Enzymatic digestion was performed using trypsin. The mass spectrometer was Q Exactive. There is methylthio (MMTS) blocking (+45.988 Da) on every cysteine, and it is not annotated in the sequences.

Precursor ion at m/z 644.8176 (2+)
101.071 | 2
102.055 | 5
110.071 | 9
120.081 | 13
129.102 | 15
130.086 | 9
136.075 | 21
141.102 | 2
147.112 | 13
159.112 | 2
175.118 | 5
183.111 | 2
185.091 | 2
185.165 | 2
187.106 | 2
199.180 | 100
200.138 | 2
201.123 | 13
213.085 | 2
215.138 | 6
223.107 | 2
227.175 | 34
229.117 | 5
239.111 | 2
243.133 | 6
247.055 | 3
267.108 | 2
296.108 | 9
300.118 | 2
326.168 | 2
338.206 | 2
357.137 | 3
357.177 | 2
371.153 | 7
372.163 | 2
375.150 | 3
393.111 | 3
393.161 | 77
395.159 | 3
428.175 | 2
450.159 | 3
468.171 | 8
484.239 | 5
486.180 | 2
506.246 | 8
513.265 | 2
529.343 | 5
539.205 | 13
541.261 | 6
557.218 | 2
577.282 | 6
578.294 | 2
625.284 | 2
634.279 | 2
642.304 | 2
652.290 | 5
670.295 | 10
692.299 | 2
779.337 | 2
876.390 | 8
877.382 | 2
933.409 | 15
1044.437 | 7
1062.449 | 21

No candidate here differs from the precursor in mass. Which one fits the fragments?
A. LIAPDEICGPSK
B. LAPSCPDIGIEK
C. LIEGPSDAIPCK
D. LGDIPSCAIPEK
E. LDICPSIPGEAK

Best fit: C

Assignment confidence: high
Fragment annotation:
a2 199.180
y3 393.161
b2 227.175
y10 1062.449
y9 933.409
y1-18 129.102
y1 147.112
y2 296.108
y1-17 130.086
y8 876.390
y4 506.246
int. EGPS 371.153
y10-18 1044.437
int. IE 243.133
y5 577.282
int. IE-28 215.138
int. PSDAI 484.239
imm E 102.055
int. PC 247.055
int. GPSD 357.137
y3-18 375.150
b3-18 338.206
y6 692.299
y7 779.337
int. PS 185.091
int. PSD 300.118